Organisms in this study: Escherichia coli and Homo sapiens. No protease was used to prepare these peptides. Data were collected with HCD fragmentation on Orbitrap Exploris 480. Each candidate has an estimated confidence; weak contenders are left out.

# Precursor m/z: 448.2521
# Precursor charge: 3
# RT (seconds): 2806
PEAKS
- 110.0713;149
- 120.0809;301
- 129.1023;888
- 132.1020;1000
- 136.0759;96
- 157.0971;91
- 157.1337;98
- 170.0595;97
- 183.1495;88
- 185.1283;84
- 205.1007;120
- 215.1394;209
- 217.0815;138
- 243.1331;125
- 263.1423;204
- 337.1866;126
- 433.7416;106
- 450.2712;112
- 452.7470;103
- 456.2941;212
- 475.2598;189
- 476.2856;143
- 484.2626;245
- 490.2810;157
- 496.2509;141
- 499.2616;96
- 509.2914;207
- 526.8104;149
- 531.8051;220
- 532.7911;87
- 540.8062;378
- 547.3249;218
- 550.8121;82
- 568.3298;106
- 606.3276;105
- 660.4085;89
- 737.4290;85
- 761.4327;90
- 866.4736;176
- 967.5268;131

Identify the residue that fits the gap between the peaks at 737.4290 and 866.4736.
The step is 129.0446; glutamate (E) has residue mass 129.0426 and matches it.

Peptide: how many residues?
Peptide length = 11 residues.

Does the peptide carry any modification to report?
Nope.

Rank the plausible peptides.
{"KTEHKLEITML": 0.99}

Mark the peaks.
132.1020: y1+ +L
263.1423: y2+ +M
496.2509: b4+
737.4290: b6+ +KL
866.4736: b7+ +E
433.7416: b7++
490.2810: b8++ +I
540.8062: b9++ +T
967.5268: y8-NH3+
484.2626: y8-NH3++
531.8051: b9-H2O++
215.1394: int IT
243.1331: int LE
110.0713: imm(H)

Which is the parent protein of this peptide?
Ubiquitin-like modifier-activating enzyme 1 (UBA1, P22314, Homo sapiens), residues 980 to 990.

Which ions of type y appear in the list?
y1 and y2.